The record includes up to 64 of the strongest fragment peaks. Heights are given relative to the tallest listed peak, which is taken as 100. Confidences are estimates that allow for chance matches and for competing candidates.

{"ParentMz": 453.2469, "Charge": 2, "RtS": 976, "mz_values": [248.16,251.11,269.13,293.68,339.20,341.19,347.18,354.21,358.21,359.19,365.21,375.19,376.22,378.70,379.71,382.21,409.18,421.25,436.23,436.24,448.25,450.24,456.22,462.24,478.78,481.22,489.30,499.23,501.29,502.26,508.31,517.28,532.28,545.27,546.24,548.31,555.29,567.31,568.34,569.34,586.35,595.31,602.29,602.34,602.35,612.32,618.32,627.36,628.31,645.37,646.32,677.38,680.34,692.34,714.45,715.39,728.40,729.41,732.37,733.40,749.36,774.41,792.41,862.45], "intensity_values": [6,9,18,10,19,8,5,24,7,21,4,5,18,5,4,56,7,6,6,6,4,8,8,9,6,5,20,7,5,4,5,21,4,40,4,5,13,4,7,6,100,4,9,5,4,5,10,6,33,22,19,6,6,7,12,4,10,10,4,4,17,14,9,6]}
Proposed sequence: LM(ox)HTIFK, 0.90
Molecular formula: C42H68N10O10S | Residues whose order the peaks leave open: F6-K7
Labelled peaks: 421.25 p-CH4SO++, 481.22 b4-H2O, 499.23 b4, 508.31 y4, 612.32 b5, 627.36 y5-H2O, 645.37 y5, 728.40 y6-CH4SO, 792.41 y6
Looks chimeric with: SKPHLNIGTIGHVDHGK (4+), giving 341.19 y3, 450.24 b4, 456.22 y4, 555.29 y5, 677.38 b6, 692.34 y6, 862.45 y8

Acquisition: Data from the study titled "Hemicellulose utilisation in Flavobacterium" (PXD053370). Sample from Flavobacterium sp. F52. Recorded for this sample: strain: DSM2064 (UW101); material: whole cells; medium: minimal A medium with xyloglucan. The protease here was trypsin. Tandem mass spectra were obtained on Orbitrap Fusion.